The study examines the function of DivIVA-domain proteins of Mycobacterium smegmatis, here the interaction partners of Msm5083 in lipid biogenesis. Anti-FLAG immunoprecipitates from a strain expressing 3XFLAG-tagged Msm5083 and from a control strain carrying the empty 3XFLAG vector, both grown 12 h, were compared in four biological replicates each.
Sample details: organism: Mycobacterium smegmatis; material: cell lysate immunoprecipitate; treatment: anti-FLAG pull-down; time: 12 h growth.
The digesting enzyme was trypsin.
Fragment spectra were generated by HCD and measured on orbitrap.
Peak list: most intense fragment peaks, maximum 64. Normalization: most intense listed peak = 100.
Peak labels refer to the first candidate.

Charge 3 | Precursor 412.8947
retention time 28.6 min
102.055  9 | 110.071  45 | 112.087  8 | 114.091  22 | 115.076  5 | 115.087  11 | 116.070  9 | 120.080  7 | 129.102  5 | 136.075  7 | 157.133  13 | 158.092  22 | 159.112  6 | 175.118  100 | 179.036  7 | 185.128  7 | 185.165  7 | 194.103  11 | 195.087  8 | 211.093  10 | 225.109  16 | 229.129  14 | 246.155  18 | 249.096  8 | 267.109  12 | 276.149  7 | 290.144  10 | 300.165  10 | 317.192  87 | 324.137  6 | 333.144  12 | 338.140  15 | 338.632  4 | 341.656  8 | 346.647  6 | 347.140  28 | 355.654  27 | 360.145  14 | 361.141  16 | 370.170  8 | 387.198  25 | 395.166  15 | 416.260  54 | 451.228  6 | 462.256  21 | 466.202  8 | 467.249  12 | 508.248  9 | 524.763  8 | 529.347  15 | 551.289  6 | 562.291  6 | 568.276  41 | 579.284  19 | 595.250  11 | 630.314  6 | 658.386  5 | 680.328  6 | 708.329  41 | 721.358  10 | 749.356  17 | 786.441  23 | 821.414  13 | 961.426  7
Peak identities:
mz,ion
102.055,immonium E
110.071,immonium H
112.087,immonium R-NH3
157.133,a2
158.092,y1-NH3
175.118,y1
185.128,b2
195.087,internal HG
229.129,y2-NH3
246.155,y2
249.096,internal EH-H2O
267.109,internal EH
290.144,b6++
300.165,y3-NH3
317.192,y3
395.166,internal AEHG
416.260,y4
451.228,b4
462.256,y9++
508.248,b5
529.347,y5
551.289,a6
562.291,y11++
579.284,b6
658.386,y6
708.329,b7
786.441,y8
821.414,b8
Putative IDs:
1) LAEHGAELVAAR - 99%
Modifications: none
Molecular formula: C53H89N17O17
Monoisotopic mass: 1235.6622 Da
Precursor mass error: +0.0 ppm
Explained intensity: 59%
Bond coverage: 11 of 11